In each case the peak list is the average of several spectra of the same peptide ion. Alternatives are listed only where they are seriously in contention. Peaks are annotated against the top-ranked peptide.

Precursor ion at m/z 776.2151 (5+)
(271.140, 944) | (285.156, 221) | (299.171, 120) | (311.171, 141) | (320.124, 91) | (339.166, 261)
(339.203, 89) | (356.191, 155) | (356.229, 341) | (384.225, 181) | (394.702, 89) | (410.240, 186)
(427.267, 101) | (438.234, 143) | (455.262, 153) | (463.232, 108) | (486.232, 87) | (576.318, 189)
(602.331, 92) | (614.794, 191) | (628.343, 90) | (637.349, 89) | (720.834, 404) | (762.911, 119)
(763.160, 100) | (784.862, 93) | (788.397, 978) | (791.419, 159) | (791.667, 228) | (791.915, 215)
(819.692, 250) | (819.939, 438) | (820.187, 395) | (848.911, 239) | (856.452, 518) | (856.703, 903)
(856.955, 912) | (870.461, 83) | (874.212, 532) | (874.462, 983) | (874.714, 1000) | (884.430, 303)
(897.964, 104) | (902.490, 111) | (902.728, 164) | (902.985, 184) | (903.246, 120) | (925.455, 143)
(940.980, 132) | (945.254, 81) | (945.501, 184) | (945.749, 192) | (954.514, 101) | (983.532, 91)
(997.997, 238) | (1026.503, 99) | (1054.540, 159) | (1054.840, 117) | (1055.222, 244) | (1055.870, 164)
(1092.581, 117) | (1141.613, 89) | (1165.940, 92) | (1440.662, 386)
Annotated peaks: {"576.318": "y5", "788.397": "y7 +PD", "394.702": "y7(2+)", "925.455": "y8 +H", "463.232": "y8(2+)", "1026.503": "y9 +T", "614.794": "y11(2+) +AM", "1440.662": "y13 +PD", "720.834": "y13(2+)", "784.862": "y14(2+) +Q", "848.911": "y15(2+) +K", "884.430": "y16(2+) +A", "940.980": "y17(2+) +L", "997.997": "y18(2+) +N", "1054.540": "y19(2+) +L", "1092.581": "y30(3+)", "1141.613": "y31(3+) +F", "271.140": "b3 +VGN", "384.225": "b4 +L", "455.262": "b5 +A", "602.331": "b6 +F", "438.234": "b5-NH3", "356.229": "a4", "427.267": "a5", "285.156": "internal GNL", "299.171": "internal NLA", "356.191": "internal GNLA"}
Best hit: VGNLAFLDVTGRIAQTLLNLAKQPDAMTHPDGMQIK - high
Elemental formula: C170H282N48O51S2 | Monoisotopic mass: 3876.0390 Da | Share of listed intensity explained: 39% | Bond coverage: 16 of 35 | Stretches of unproven order: V1-N3, L7-L17, P24-D25, A26-M27, P30-D31, G32-K36

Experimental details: The sample was sourced from Escherichia coli. The fragmentation method was HCD.